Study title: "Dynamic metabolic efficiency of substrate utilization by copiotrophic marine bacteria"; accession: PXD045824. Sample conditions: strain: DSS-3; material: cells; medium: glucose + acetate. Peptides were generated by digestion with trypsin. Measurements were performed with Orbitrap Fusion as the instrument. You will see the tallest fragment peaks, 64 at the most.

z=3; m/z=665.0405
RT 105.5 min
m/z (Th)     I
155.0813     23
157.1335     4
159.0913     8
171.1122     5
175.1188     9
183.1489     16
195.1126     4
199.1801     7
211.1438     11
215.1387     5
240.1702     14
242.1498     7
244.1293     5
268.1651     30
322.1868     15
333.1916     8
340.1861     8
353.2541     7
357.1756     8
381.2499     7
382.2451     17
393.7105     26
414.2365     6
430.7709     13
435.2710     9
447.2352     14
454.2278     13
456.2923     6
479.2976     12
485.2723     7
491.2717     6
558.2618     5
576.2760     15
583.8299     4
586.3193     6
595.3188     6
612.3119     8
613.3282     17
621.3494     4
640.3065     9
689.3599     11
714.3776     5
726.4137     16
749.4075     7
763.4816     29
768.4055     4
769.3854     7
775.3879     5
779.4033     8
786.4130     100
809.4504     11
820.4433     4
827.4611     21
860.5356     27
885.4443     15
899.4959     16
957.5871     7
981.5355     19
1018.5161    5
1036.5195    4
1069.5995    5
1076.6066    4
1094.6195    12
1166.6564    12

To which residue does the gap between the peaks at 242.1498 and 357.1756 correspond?
The separation is 115.0258, consistent with aspartate (D) at residue mass 115.0269.

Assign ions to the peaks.
ion	m/z
y(2)	333.1916
y(3)	447.2352
y(4)	576.2760
y(5)	689.3599
y(6)	786.4130
y(6)^2	393.7105
y(7)	899.4959
y(9)	1069.5995
y(10)	1166.6564
y(10)^2	583.8299
b(3)	242.1498
b(4)	357.1756
b(5)	485.2723
b(6)	613.3282
b(7)	726.4137
b(8)	827.4611
b(8)^2	414.2365
b(10)	981.5355
b(10)^2	491.2717
b(11)	1094.6195
y(4)-18	558.2618
y(6)-18	768.4055
y(6)-17	769.3854
b(6)-18	595.3188
b(8)-18	809.4504
b(11)-18	1076.6066
int(PG)	155.0813
int(GI)	171.1122
int(LP-28)	183.1489
int(LP)	211.1438
int(IT)	215.1387
int(DK)	244.1293
int(PGI)	268.1651
int(PIE)	340.1861
int(PGIL)	381.2499
int(PIEN)	454.2278
int(PIENW)	640.3065
imm W	159.0913

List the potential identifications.
AGIDKQITPGILPIENWK
Reliability: near certain, 99%
Probable co-eluting peptide: ALHLWQADTPPPPLPLAR [z=3] - y(1) 175.1188, b(3) 322.1868, b(4) 435.2710, y(4) 456.2923, b(5) 621.3494, b(6) 749.4075, y(7) 763.4816, b(7) 820.4433, y(8) 860.5356, y(9) 957.5871, b(9) 1036.5195